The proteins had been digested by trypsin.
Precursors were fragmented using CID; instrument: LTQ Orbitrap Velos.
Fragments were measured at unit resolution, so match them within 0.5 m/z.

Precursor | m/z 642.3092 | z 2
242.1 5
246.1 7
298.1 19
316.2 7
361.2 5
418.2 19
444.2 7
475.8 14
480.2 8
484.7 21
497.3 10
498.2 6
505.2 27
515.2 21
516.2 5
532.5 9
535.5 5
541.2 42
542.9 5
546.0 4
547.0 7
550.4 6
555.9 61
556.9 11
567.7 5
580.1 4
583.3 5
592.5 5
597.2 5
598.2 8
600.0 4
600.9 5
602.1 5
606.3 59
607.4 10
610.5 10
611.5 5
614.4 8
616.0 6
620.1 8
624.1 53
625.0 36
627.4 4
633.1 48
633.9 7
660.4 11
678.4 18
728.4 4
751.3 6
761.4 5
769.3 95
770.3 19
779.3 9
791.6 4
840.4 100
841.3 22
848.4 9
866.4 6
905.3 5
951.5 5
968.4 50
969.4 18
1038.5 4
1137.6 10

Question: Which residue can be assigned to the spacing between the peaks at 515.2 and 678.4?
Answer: A difference of 163.2 is observed; it matches tyrosine (Y), residue mass 163.1.

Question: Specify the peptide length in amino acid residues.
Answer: 12 amino acid residues.

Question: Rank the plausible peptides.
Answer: DSIQAYTSGDVK (99%)

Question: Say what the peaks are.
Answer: y2 = 246.1, b3-H2O = 298.1, b3 = 316.2, y3 = 361.2, y4 = 418.2, b4 = 444.2, y9-H2O++ = 475.8, y9++ = 484.7, b5-H2O = 497.3, y5 = 505.2, b5 = 515.2, b5 13C = 516.2, y10++ = 541.2, y6 = 606.3, y6 13C = 607.4, precursor-H2O++ = 633.1, b6 = 678.4, b7-H2O = 761.4, y7 = 769.3, y7 13C = 770.3, b7 = 779.3, y8 = 840.4, y8 13C = 841.3, b8-H2O = 848.4, b8 = 866.4, b9-H2O = 905.3, y9 = 968.4, y9 13C = 969.4, b10 = 1038.5